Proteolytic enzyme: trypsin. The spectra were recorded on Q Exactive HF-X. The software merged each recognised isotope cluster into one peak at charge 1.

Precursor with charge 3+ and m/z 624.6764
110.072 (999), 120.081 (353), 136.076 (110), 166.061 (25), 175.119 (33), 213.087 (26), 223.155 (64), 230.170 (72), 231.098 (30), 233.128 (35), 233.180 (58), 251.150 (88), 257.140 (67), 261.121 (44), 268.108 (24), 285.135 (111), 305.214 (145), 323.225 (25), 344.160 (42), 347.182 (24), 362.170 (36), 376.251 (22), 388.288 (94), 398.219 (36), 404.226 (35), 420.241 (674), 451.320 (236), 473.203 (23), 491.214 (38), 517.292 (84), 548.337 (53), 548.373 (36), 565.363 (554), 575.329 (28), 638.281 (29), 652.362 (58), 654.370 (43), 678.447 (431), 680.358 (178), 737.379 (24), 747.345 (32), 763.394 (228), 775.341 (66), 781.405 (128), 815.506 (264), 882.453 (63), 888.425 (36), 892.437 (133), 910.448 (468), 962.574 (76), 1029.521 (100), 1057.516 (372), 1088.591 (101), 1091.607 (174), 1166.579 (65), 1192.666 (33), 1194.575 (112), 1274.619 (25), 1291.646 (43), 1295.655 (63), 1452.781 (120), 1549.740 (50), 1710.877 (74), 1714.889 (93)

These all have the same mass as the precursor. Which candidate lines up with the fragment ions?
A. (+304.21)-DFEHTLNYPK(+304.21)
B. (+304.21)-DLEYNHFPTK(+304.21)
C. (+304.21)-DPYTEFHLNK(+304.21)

Best fit: C
Number of matched b and y ions: 4 for A, 3 for B and 14 for C.

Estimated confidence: confident, 99%
Peak labels: 110.07 Imm-H; 120.08 Imm-F; 136.08 Imm-Y; 213.09 int. TE-18; 223.16 int. HL-28; 231.10 int. TE; 251.15 int. HL; 257.14 int. FH-28; 285.14 int. FH; 305.21 cleaved tag; 344.16 int. PYT-18; 362.17 int. PYT; 398.22 int. FHL; 420.24 b1; 451.32 y1; 491.21 int. PYTE; 517.29 b2; 548.34 y2-17; 565.36 y2; 638.28 int. PYTEF; 652.36 a3; 678.45 y3; 680.36 b3; 763.39 b4-18; 775.34 int. PYTEFH; 781.41 b4; 815.51 y4; 882.45 a5; 892.44 b5-18; 910.45 b5; 962.57 y5; 1029.52 a6; 1057.52 b6; 1166.58 a7; 1192.67 y7; 1194.58 b7; 1452.78 y9